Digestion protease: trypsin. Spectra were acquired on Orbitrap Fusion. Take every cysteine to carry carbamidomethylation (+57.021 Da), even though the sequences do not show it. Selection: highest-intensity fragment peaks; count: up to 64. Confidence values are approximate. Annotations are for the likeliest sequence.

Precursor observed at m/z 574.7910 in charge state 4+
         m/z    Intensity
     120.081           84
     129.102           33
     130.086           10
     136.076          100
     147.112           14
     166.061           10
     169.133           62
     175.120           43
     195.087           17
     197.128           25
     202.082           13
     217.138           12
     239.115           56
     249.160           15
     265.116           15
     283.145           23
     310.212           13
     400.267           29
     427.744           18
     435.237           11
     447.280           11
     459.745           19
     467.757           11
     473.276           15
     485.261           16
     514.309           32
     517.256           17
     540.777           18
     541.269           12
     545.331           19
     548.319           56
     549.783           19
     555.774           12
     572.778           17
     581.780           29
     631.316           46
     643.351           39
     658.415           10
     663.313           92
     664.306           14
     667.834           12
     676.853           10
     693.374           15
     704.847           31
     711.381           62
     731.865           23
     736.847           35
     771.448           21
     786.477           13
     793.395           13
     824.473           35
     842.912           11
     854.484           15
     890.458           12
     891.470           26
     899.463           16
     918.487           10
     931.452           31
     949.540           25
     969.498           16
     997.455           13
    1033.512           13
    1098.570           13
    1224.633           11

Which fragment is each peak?
m/z 175.120: y1 +R
m/z 400.267: y3 +PK
m/z 514.309: y4 +N
m/z 643.351: y5 +E
m/z 771.448: y6 +K
m/z 918.487: y7 +M[+15.9949]
m/z 459.745: y7^2
m/z 1033.512: y8 +D
m/z 517.256: y8^2
m/z 581.780: y9^2 +E
m/z 663.313: y10^2 +Y
m/z 736.847: y11^2 +F
m/z 793.395: y12^2 +L
m/z 931.452: y14^2 +LY
m/z 239.115: b2 +TH
m/z 435.237: b4 +PV
m/z 548.319: b5 +L
m/z 711.381: b6 +Y
m/z 824.473: b7 +L
m/z 854.484: y7-CH4SO
m/z 427.744: y7-CH4SO^2
m/z 485.261: y8-CH4SO^2
m/z 549.783: y9-CH4SO^2
m/z 572.778: y9-H2O^2
m/z 631.316: y10-CH4SO^2
m/z 704.847: y11-CH4SO^2
m/z 899.463: y14-CH4SO^2
m/z 693.374: b6-H2O
m/z 169.133: int. PV-CO
m/z 197.128: int. PV
m/z 310.212: int. PVL
m/z 473.276: int. PVLY
m/z 120.081: imm(F)
m/z 136.076: imm(Y)

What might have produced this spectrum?
THPVLYLFYEDM[+15.9949]KENPKR, probability 99%

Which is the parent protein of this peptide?
Sulfotransferase 1A1 (Sult1a1, P52840), residues 181 to 198 (not unique: other genes encoding it, 1).

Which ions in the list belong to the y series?
y1, y3, y4, y5, y6, y7, y8, y9, y10, y11, y12 and y14.

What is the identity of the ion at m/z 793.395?
The signal at m/z 793.395 corresponds to y12^2, namely the last 12 residues (LFYEDMKENPKR), charge 2+.